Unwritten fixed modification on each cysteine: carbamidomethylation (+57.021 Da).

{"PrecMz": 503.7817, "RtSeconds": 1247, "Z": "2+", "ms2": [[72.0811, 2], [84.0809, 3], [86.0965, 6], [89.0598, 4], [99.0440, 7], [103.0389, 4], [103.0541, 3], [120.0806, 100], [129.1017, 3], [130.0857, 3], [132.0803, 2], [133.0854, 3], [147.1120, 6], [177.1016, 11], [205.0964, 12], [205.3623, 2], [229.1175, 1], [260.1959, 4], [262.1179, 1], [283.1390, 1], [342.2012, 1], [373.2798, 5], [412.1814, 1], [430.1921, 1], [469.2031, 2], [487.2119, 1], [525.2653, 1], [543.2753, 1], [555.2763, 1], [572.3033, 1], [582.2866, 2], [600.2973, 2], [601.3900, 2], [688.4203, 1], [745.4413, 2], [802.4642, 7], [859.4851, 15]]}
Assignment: FGGGSVELLK - 0.99
Modifications: none | Molecular formula: C46H75N11O14 | Calculated monoisotopic mass: 1005.5495 Da | Mass error: -0.6 ppm | Intensity explained: 82% | Bonds covered: 8 of 9 | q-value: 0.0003 | Source protein: Trifunctional enzyme subunit alpha, mitochondrial (Hadha, Q8BMS1) | Organism: Mus musculus
Peak identities:
72.0811,V immonium
84.0809,K-NH3 immonium
86.0965,L/I immonium
120.0806,F immonium
129.1017,y1-H2O
130.0857,y1-NH3
147.1120,y1
177.1016,a2
205.0964,b2
229.1175,VE internal
260.1959,y2
262.1179,b3
342.2012,VEL internal
373.2798,y3
601.3900,y5
688.4203,y6
745.4413,y7
802.4642,y8
859.4851,y9

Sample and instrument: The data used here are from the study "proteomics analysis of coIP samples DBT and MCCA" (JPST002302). Source species: Mus musculus. Heart lysates in RIPA buffer immunoprecipitated with anti-DBT, anti-MCCA or IgG on protein G beads; tryptic peptides analysed label-free by nanoLC C18 on Q Exactive HF, positive ESI, data-dependent acquisition. The sample: treatment: anti-DBT antibody pull-down. The sample was digested using trypsin. Dissociation method: HCD.